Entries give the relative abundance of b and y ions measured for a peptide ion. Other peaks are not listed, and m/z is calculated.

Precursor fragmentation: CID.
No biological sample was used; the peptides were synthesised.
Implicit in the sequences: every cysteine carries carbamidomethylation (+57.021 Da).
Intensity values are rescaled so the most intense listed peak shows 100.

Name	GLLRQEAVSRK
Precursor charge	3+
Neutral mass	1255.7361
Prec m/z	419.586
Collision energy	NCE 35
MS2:
867.505 (0.5) <b8>
817.453 (0.5) <y7>
768.436 (9.5) <b7>
697.399 (13.2) <b6>
689.394 (1.5) <y6>
600.365 (0.1) <y10++>
568.357 (3.9) <b5>
560.352 (17.8) <y5>
555.823 (6.3) <b10++>
543.823 (100.0) <y9++>
489.314 (45.6) <y4>
487.281 (26.7) <y8++>
440.298 (3.8) <b4>
434.256 (2.0) <b8++>
409.230 (2.7) <y7++>
390.246 (40.7) <y3>
384.722 (14.3) <b7++>
349.203 (9.2) <b6++>
345.201 (1.6) <y6++>
303.214 (2.5) <y2>
284.197 (2.0) <b3>
280.679 (24.4) <y5++>
245.161 (9.0) <y4++>
220.653 (0.5) <b4++>
195.627 (1.6) <y3++>
171.113 (10.1) <b2>
152.111 (0.1) <y2++>
147.113 (1.3) <y1>
//

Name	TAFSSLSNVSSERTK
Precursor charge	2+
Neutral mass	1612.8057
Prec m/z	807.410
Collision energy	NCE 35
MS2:
1467.707 (5.8) <b14>
1441.728 (4.2) <y13>
1366.660 (3.7) <b13>
1294.660 (14.0) <y12>
1210.559 (3.8) <b12>
1207.628 (23.1) <y11>
1120.596 (29.5) <y10>
1081.516 (3.7) <b11>
1007.512 (75.5) <y9>
994.484 (2.0) <b10>
920.480 (23.8) <y8>
907.452 (11.2) <b9>
808.384 (0.2) <b8>
756.886 (12.6) <y14++>
734.357 (6.7) <b14++>
721.368 (100.0) <y13++>
707.368 (46.1) <y6>
694.341 (4.4) <b7>
683.833 (4.4) <b13++>
647.833 (20.8) <y12++>
620.336 (16.8) <y5>
607.309 (6.5) <b6>
604.318 (12.4) <y11++>
560.801 (3.3) <y10++>
533.304 (6.3) <y4>
504.259 (2.2) <y9++>
494.225 (4.6) <b5>
460.743 (2.1) <y8++>
407.193 (3.0) <b4>
404.262 (11.7) <y3>
320.160 (3.4) <b3>
248.160 (0.8) <y2>
//

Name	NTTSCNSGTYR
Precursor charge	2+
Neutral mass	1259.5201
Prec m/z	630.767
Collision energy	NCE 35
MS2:
1086.416 (5.7) <b10>
1045.437 (93.3) <y9>
944.389 (78.3) <y8>
857.357 (47.8) <y7>
822.305 (2.6) <b8>
765.283 (8.7) <b7>
697.326 (22.3) <y6>
678.251 (21.3) <b6>
583.283 (44.6) <y5>
573.746 (32.1) <y10++>
564.208 (23.4) <b5>
523.222 (100.0) <y9++>
496.251 (23.9) <y4>
439.230 (9.8) <y3>
404.178 (17.1) <b4>
349.167 (4.5) <y6++>
338.182 (6.1) <y2>
317.146 (8.3) <b3>
216.098 (32.3) <b2>
//

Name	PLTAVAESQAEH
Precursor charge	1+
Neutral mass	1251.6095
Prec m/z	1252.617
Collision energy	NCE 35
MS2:
1155.564 (2.6) <y11>
1097.547 (100.0) <b11>
1042.480 (16.6) <y10>
968.505 (50.6) <b10>
941.432 (12.2) <y9>
897.468 (30.5) <b9>
870.395 (10.7) <y8>
771.327 (27.9) <y7>
769.409 (18.4) <b8>
700.290 (14.5) <y6>
682.377 (28.9) <b7>
571.247 (30.4) <y5>
553.334 (19.7) <b6>
484.215 (0.5) <y4>
482.297 (8.8) <b5>
383.229 (1.8) <b4>
356.156 (1.6) <y3>
//

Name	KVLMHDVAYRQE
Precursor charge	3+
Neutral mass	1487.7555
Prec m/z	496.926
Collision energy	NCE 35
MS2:
1213.651 (0.1) <b10>
1148.515 (0.4) <y9>
1057.550 (0.1) <b9>
1017.475 (1.2) <y8>
894.487 (0.5) <b8>
880.416 (12.2) <y7>
823.449 (0.9) <b7>
765.389 (21.4) <y6>
724.381 (6.0) <b6>
680.838 (100.0) <y11++>
671.358 (12.0) <b11++>
666.321 (73.0) <y5>
631.303 (29.9) <y10++>
609.354 (5.8) <b5>
607.329 (6.4) <b10++>
595.283 (34.3) <y4>
574.761 (5.2) <y9++>
529.279 (3.1) <b9++>
509.241 (13.6) <y8++>
472.295 (4.5) <b4>
447.747 (15.6) <b8++>
440.712 (1.6) <y7++>
432.220 (8.3) <y3>
412.228 (22.1) <b7++>
383.198 (3.3) <y6++>
362.694 (25.0) <b6++>
341.255 (1.2) <b3>
333.664 (2.7) <y5++>
305.181 (7.2) <b5++>
298.145 (1.4) <y4++>
276.119 (2.0) <y2>
228.171 (1.0) <b2>
171.131 (0.3) <b3++>
148.060 (2.2) <y1>
//

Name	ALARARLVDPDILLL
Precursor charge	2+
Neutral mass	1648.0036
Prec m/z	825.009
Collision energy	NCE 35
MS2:
1464.890 (0.1) <y13>
1404.832 (0.1) <b13>
1393.853 (0.1) <y12>
1291.748 (0.1) <b12>
1237.751 (0.8) <y11>
1178.664 (1.9) <b11>
1166.714 (0.3) <y10>
1063.637 (0.3) <b10>
1010.613 (0.1) <y9>
966.584 (100.0) <b9>
897.529 (0.1) <y8>
851.557 (2.5) <b8>
798.461 (0.7) <y7>
789.490 (0.8) <y14++>
759.462 (9.1) <b14++>
752.489 (0.7) <b7>
732.948 (0.7) <y13++>
702.920 (10.4) <b13++>
697.430 (0.5) <y12++>
683.434 (49.5) <y6>
646.378 (3.1) <b12++>
639.405 (1.7) <b6>
619.379 (0.2) <y11++>
589.836 (29.0) <b11++>
586.381 (0.2) <y5>
532.322 (1.6) <b10++>
483.796 (61.2) <b9++>
471.354 (1.9) <y4>
426.282 (1.3) <b8++>
412.267 (3.3) <b4>
376.748 (0.7) <b7++>
358.270 (0.3) <y3>
256.166 (0.1) <b3>
245.186 (0.3) <y2>
//

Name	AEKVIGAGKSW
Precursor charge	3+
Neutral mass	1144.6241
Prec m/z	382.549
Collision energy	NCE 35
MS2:
817.457 (0.8) <y8>
726.414 (0.2) <b8>
718.388 (0.3) <y7>
669.393 (1.4) <b7>
605.304 (33.4) <y6>
598.356 (11.1) <b6>
548.283 (13.5) <y5>
541.334 (24.4) <b5>
537.801 (32.8) <y10++>
477.246 (57.8) <y4>
473.279 (100.0) <y9++>
471.274 (7.5) <b10++>
428.250 (12.6) <b4>
420.224 (3.6) <y3>
409.232 (2.7) <y8++>
359.698 (15.6) <y7++>
335.200 (15.8) <b7++>
329.182 (6.4) <b3>
303.156 (29.4) <y6++>
299.682 (4.2) <b6++>
292.129 (3.9) <y2>
274.645 (22.2) <y5++>
271.171 (11.1) <b5++>
239.126 (3.9) <y4++>
205.097 (9.1) <y1>
201.087 (17.3) <b2>
165.095 (0.5) <b3++>
//

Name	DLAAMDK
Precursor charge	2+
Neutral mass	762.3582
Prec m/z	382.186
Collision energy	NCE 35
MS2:
648.339 (0.1) <y6>
617.260 (0.6) <b6>
535.254 (100.0) <y5>
502.233 (0.8) <b5>
464.217 (24.4) <y4>
393.180 (6.3) <y3>
371.193 (3.9) <b4>
324.673 (1.0) <y6++>
300.155 (11.3) <b3>
268.131 (0.2) <y5++>
262.140 (1.7) <y2>
232.612 (0.1) <y4++>
229.118 (35.3) <b2>
147.113 (0.5) <y1>
//

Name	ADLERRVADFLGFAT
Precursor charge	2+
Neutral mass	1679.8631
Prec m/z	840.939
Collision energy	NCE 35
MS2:
1561.812 (0.1) <b14>
1490.775 (0.1) <b13>
1343.707 (0.4) <b12>
1286.685 (0.1) <b11>
1252.680 (0.1) <y11>
1173.601 (0.2) <b10>
1096.579 (1.7) <y10>
1026.533 (18.2) <b9>
940.477 (0.1) <y9>
911.506 (1.7) <b8>
841.409 (0.1) <y8>
840.469 (0.1) <b7>
805.420 (1.0) <y14++>
781.410 (16.7) <b14++>
770.372 (0.3) <y7>
747.907 (100.0) <y13++>
745.891 (8.8) <b13++>
741.400 (1.2) <b6>
691.365 (0.7) <y12++>
672.357 (4.6) <b12++>
655.345 (7.3) <y6>
643.846 (3.3) <b11++>
626.844 (27.1) <y11++>
587.304 (2.2) <b10++>
585.299 (1.2) <b5>
548.793 (0.1) <y10++>
513.770 (31.2) <b9++>
508.277 (2.2) <y5>
456.257 (0.7) <b8++>
429.198 (0.3) <b4>
420.738 (7.4) <b7++>
395.193 (0.5) <y4>
338.171 (0.2) <y3>
//

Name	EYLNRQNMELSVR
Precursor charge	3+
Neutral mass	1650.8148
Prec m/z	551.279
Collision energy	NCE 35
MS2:
1477.710 (0.1) <b12>
1178.526 (0.1) <b9>
1132.589 (0.1) <y9>
1049.483 (0.5) <b8>
976.488 (0.8) <y8>
918.443 (0.9) <b7>
848.429 (9.1) <y7>
804.400 (1.4) <b6>
761.893 (1.9) <y12++>
739.359 (1.8) <b12++>
734.387 (21.6) <y6>
689.825 (1.2) <b11++>
680.362 (43.6) <y11++>
676.341 (2.2) <b5>
646.309 (4.6) <b10++>
623.820 (55.9) <y10++>
603.346 (96.8) <y5>
589.767 (11.6) <b9++>
566.798 (28.8) <y9++>
525.245 (15.0) <b8++>
488.748 (5.2) <y8++>
474.303 (100.0) <y4>
459.725 (5.1) <b7++>
424.718 (6.9) <y7++>
406.197 (1.7) <b3>
367.697 (10.7) <y6++>
361.219 (48.6) <y3>
302.177 (3.9) <y5++>
293.113 (6.1) <b2>
274.187 (5.9) <y2>
237.655 (5.8) <y4++>
181.113 (0.3) <y3++>
175.119 (3.7) <y1>
//